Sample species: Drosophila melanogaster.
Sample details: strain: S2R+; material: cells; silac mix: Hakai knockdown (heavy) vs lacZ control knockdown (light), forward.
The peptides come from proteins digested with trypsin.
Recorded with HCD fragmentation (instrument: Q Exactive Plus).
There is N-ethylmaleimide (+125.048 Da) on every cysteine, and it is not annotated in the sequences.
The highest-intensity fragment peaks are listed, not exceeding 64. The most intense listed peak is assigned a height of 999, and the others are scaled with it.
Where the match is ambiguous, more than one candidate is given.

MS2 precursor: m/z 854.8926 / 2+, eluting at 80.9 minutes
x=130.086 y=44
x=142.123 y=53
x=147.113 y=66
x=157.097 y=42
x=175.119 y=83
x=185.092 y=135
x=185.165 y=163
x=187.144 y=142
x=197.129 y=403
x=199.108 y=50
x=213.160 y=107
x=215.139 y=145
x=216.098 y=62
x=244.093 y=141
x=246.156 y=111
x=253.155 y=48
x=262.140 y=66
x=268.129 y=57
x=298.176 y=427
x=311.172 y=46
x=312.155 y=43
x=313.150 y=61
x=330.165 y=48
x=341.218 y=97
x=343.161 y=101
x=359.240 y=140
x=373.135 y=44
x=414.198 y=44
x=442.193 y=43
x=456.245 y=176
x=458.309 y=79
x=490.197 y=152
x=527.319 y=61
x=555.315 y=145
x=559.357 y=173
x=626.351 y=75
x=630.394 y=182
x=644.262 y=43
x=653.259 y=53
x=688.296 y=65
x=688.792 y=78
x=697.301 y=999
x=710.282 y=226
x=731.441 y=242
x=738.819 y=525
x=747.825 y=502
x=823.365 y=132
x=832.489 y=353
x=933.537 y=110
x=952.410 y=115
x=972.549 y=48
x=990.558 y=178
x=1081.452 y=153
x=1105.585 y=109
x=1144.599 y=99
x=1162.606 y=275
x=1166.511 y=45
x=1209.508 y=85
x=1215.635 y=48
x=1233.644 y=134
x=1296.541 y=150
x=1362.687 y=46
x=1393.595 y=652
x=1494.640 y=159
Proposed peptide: ITTPSQEELGYCDK (0.99)
Modified residues: only the fixed ones
Chemical formula: C73H113N17O28S
Precursor mass error: +2.6 ppm
Intensity explained: 60%
Protein match: T-complex protein 1 subunit theta (CCT8, Q7K3J0)
Residues: 336-349
Taxon: Drosophila melanogaster
Annotation: y11²⁺ 697.301; y11 1393.595; y12-H2O²⁺ 738.819; y12²⁺ 747.825; b3-H2O 298.176; b2-H2O 197.129; y5 710.282; y12 1494.640; y8 1081.452; y3 490.197; y10 1296.541; b2 215.139; a2 187.144; int PS 185.092; y6 823.365; y7 952.410; y9 1209.508; y11-NH3²⁺ 688.792; y2 262.140; y1 147.113; y11-H2O²⁺ 688.296; int SQ 216.098; int PSQ 313.150; y4 653.259; int TP 199.108; y1-NH3 130.086; int TPSQ 414.198; int PSQE 442.193; int PS-CO 157.097